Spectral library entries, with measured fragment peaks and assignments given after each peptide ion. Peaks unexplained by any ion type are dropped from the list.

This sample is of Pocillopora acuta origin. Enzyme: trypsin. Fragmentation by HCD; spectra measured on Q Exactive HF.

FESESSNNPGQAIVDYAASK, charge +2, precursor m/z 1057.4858
234.1448 15 y2
277.1197 15 b2
305.1823 17 y3
364.1502 10 b3
376.2184 19 y4
539.2831 19 y5
654.3080 30 y6
753.3803 31 y7
866.4657 18 y8
937.5002 25 y9
1048.5225 14 y10-17
1065.5483 11 y10
1122.5781 15 y11
1219.6329 100 y12
1333.6819 16 y13
1534.7572 10 y15
1621.7733 10 y16
Assignment confidence: high, 99%

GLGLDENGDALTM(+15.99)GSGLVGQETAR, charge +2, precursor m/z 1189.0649
175.1191 21 y1
228.1338 18 b3
244.0941 10 internal GDA
347.2051 18 y3
357.1761 12 internal GDAL
661.3265 100 y6
760.3979 34 y7
873.4715 9 y8
924.3914 11 b10-18
930.5004 32 y9
942.4313 9 b10
1017.5314 20 y10
1038.4917 9 b11-17
1055.5177 17 b11
1074.5474 83 y11
1157.5846 26 y12-64
1221.5829 38 y12
1258.6411 46 y13-64
1322.6356 68 y13
1371.7272 22 y14-64
1435.7228 32 y14
1442.7629 19 y15-64
1506.7499 27 y15
1614.8137 15 y17-64
1678.8069 24 y17
1792.8604 15 y18
Assignment confidence: high, 99%